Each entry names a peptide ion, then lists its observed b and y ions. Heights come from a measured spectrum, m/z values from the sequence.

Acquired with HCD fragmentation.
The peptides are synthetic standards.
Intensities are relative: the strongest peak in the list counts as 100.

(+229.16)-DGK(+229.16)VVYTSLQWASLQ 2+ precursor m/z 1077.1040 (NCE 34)
147.076	56 (y1)
260.160	22 (y2)
345.197	34 (b1)
347.193	6 (y3)
418.230	3 (y4)
604.309	4 (y5)
611.366	20 (b7^2)
654.882	43 (b8^2)
711.424	37 (b9^2)
759.477	15 (b3)
775.453	100 (b10^2)
858.545	19 (b4)
868.493	13 (b11^2)
904.011	10 (b12^2)
905.009	50 (y14^2)
947.527	2 (b13^2)
957.613	23 (b5)
1120.677	10 (b6)
1221.724	6 (b7)
1308.756	7 (b8)
1421.840	7 (b9)
1549.899	8 (b10)
1809.011	3 (y14)

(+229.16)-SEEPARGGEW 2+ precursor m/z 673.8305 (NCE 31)
205.097	22 (y1)
317.202	17 (b1)
334.140	2 (y2)
391.161	1 (y3)
446.245	35 (b2)
448.183	2 (y4)
450.243	38 (b6^2)
478.754	6 (b7^2)
507.264	5 (b8^2)
571.786	85 (b9^2)
575.287	100 (b3)
604.284	3 (y5)
672.340	4 (b4)
743.377	27 (b5)
772.374	82 (y7)
901.416	28 (y8)
1030.459	19 (y9)
1142.564	2 (b9)

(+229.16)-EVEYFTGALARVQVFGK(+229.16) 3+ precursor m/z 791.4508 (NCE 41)
359.213	100 (b1)
376.276	23 (y1)
433.297	45 (y2)
458.281	40 (b2)
567.353	5 (y8^2)
580.366	50 (y3)
587.324	67 (b3)
659.414	4 (y10^2)
679.434	20 (y4)
687.925	13 (y11^2)
733.896	7 (b11^2)
738.448	13 (y12^2)
750.387	47 (b4)
783.430	4 (b12^2)
807.493	20 (y5)
811.983	15 (y13^2)
847.459	6 (b13^2)
893.514	19 (y14^2)
897.456	25 (b5)
906.561	16 (y6)
958.036	12 (y15^2)
998.503	9 (b6)
999.038	7 (b16^2)
1007.570	16 (y16^2)
1055.525	13 (b7)
1126.562	24 (b8)
1239.646	7 (b9)
1374.842	4 (y11)
1475.890	5 (y12)

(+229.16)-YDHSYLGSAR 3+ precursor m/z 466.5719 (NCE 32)
175.119	23 (y1)
323.163	71 (b3^2)
333.188	5 (y3)
366.679	43 (b4^2)
390.210	38 (y4)
445.728	9 (y8^2)
503.294	45 (y5)
508.260	100 (b2)
645.319	4 (b3)
666.357	52 (y6)
753.389	68 (y7)

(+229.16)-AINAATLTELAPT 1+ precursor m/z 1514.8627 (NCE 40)
217.118	6 (y2)
301.207	100 (b1)
414.291	60 (b2)
528.334	98 (b3)
599.371	82 (b4)
670.409	70 (b5)
771.456	47 (b6)
884.540	14 (b7)
985.588	11 (b8)
1114.631	6 (b9)

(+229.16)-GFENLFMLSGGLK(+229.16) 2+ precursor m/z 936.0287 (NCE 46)
287.192	43 (b1)
376.276	45 (y1)
434.260	31 (b2)
489.360	11 (y2)
546.381	8 (y3)
563.303	52 (b3)
603.403	12 (y4)
677.346	100 (b4)
690.435	14 (y5)
790.430	41 (b5)
803.519	6 (y6)
934.559	3 (y7)
937.498	24 (b6)
1068.539	7 (b7)
1081.628	2 (y8)
1181.623	1 (b8)

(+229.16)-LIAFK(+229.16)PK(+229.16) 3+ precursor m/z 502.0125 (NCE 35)
343.254	19 (b1)
376.276	6 (y1)
415.797	3 (y3^2)
456.338	12 (b2)
473.328	41 (y2)
489.331	9 (y4^2)
516.354	16 (b5^2)
524.850	22 (y5^2)
527.375	9 (b3)
581.392	28 (y6^2)
674.444	100 (b4)
1048.692	3 (y5)

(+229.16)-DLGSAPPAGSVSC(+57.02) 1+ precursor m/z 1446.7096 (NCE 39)
179.048	6 (y1)
266.081	15 (y2)
345.197	70 (b1)
458.281	24 (b2)
515.303	49 (b3)
580.240	1 (y6)
602.335	100 (b4)
673.372	45 (b5)
677.292	13 (y7)
770.425	8 (b6)
774.345	38 (y8)
867.477	1 (b7)
938.514	2 (b8)
995.536	1 (b9)
1082.568	1 (b10)

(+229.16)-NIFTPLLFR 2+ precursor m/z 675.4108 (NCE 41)
175.119	83 (y1)
322.187	14 (y2)
344.213	100 (b1)
435.271	8 (y3)
457.297	51 (b2)
604.366	40 (b3)
645.408	23 (y5)
705.413	56 (b4)
746.456	7 (y6)
802.466	1 (b5)
893.524	15 (y7)
915.550	18 (b6)
1006.608	9 (y8)
1028.634	3 (b7)

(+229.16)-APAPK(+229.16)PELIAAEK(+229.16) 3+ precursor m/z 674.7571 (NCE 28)
301.207	100 (b1)
376.276	16 (y1)
462.308	56 (b5^2)
469.297	8 (b3)
505.318	8 (y2)
575.355	56 (b7^2)
576.355	20 (y3)
631.897	28 (b8^2)
647.393	24 (y4)
688.439	36 (b9^2)
723.958	16 (b10^2)
759.476	8 (b11^2)
760.477	8 (y5)
777.487	16 (y10^2)
823.998	8 (b12^2)
861.532	64 (y12^2)
873.561	8 (y6)
1099.656	8 (y8)

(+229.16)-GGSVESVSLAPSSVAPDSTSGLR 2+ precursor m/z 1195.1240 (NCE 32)
175.119	24 (y1)
287.192	12 (b1)
344.213	6 (b2)
345.224	6 (y3)
431.245	18 (b3)
432.257	6 (y4)
530.314	29 (b4)
620.336	100 (y6)
659.356	53 (b5)
746.388	41 (b6)
832.416	35 (y8)
845.457	47 (b7)
903.453	24 (y9)
932.489	35 (b8)
1045.573	35 (b9)
1116.610	82 (b10)
1273.638	59 (y13)
1344.675	24 (y14)
1544.792	12 (y16)
1557.832	6 (b15)

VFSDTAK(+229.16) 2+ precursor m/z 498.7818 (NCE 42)
247.144	29 (b2)
334.176	3 (b3)
376.276	100 (y1)
447.313	87 (y2)
548.361	81 (y3)
663.387	37 (y4)
750.419	87 (y5)
897.488	6 (y6)

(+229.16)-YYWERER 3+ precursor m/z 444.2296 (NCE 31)
175.119	64 (y1)
230.635	49 (y3^2)
295.156	5 (y4^2)
304.162	20 (y2)
388.196	6 (y5^2)
393.234	59 (b1)
460.263	6 (y3)
469.728	25 (y6^2)
514.264	22 (b5^2)
556.297	100 (b2)
578.785	31 (b6^2)
742.376	31 (b3)
775.385	3 (y5)
871.419	17 (b4)
938.448	3 (y6)

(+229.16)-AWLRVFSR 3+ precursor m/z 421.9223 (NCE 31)
175.119	57 (y1)
262.151	14 (y2)
301.207	29 (b1)
378.740	57 (b4^2)
409.219	71 (y3)
428.274	14 (b5^2)
482.280	14 (y7^2)
487.287	100 (b2)
501.808	29 (b6^2)
508.288	100 (y4)
545.324	57 (b7^2)
600.371	29 (b3)